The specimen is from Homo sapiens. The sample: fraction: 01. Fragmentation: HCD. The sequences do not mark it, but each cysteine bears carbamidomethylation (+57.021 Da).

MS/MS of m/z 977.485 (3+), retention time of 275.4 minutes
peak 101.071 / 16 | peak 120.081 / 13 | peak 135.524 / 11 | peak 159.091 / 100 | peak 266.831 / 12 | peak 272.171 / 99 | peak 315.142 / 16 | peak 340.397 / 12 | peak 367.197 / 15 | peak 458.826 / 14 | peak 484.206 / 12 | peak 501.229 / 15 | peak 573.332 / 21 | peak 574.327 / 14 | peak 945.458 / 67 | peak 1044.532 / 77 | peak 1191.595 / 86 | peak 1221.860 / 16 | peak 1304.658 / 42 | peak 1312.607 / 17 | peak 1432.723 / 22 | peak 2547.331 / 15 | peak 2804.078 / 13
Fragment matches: 272.171 (y2 +PR), 573.332 (y5 +STI), 945.458 (y8 +NEE), 1044.532 (y9 +V), 1191.595 (y10 +F), 1432.723 (y12 +QL), 501.229 (b5), 484.206 (b5-NH3), 315.142 (internal WQ), 101.071 (imm Q), 120.081 (imm F), 159.091 (imm W)
Call: SDGQLQEGSPIQAWQLFVNEESTIPR at M+1
Certainty: probable, 90%
Modifications: none | Theoretical neutral mass: 2928.4254 Da | Explained intensity: 75% | Bonds covered: 7 of 25 | Observed mass: 2929.433 Da (M+1 peak)